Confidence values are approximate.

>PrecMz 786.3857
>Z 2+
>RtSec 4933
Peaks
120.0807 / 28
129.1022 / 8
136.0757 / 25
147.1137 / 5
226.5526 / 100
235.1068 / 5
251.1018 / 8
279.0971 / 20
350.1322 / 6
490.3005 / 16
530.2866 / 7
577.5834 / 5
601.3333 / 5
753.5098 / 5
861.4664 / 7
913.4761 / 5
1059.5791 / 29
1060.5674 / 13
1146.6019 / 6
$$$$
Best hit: YDFSPTLEEPFVK
Estimated probability: 99%
Alternatives: none
PTMs: none
Formula: C75H106N14O23
Matched intensity: 57%
Cleavages seen: 6 of 12
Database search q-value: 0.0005
Protein match: Neelaredoxin (CBS1_00150, A0ABX5QUM1)
Order not fixed by the main ion series: Y1-D2, P5-T6, L7-E9, P10-V12
Annotation: 1059.5791: y9, 120.0807: immonium F, 136.0757: immonium Y, 279.0971: b2, 490.3005: y4, 251.1018: a2, 129.1022: y1-H2O, 530.2866: y9 2+, 861.4664: y7, 350.1322: internal DFS, 1146.6019: y10, 147.1137: y1, 601.3333: y5-H2O, 235.1068: internal FS

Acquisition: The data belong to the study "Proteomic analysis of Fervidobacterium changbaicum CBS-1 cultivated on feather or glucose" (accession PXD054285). The material is from Fervidobacterium changbaicum. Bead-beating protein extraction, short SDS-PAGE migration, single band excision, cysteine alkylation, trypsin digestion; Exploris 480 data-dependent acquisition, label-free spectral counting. Experimental condition: strain: CBS-1; genome: CP026721. For digestion, trypsin was used. Tandem mass spectra were obtained on Orbitrap Exploris 480.